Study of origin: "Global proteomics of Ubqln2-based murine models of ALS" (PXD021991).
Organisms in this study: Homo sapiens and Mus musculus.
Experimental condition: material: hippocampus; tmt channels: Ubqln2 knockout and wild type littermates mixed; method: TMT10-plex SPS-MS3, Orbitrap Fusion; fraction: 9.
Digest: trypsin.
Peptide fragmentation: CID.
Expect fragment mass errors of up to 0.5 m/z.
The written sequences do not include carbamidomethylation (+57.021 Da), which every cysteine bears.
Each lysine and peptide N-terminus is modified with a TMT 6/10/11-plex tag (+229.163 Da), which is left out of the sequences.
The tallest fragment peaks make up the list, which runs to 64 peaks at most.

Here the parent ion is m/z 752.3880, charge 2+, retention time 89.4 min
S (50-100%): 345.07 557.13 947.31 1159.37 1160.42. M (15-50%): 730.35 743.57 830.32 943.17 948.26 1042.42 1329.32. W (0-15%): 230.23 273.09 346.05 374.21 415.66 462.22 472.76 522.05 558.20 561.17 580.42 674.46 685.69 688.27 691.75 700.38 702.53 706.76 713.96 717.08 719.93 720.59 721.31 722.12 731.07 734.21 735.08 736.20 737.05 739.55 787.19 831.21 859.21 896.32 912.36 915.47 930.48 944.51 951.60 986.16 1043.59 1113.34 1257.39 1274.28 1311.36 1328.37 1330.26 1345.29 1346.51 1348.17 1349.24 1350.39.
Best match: DPDCLLVATDR
Estimated confidence: 0.99
Could also be: none
Modified residues: only the fixed ones
Elemental formula: C60[13C]4H107N16[15N]O22S
Calculated mass: 1502.7602 Da
Share of listed intensity explained: 74%
Backbone bonds with an ion: 8 of 10
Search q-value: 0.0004
Measured neutral mass: 1502.761 Da
Explained peaks: 273.09 [y2-NH3] | 345.07 [b1] | 462.22 [y4] | 557.13 [b3] | 558.20 [b3 M+1] | 561.17 [y5] | 717.08 [b4] | 743.57 [precursor-H2O++] | 787.19 [y7] | 830.32 [b5] | 831.21 [b5 M+1] | 943.17 [b6] | 947.31 [y8] | 948.26 [y8 M+1] | 1042.42 [b7] | 1043.59 [b7 M+1] | 1113.34 [b8] | 1159.37 [y10] | 1160.42 [y10 M+1] | 1311.36 [b10-H2O] | 1329.32 [b10] | 1330.26 [b10 M+1]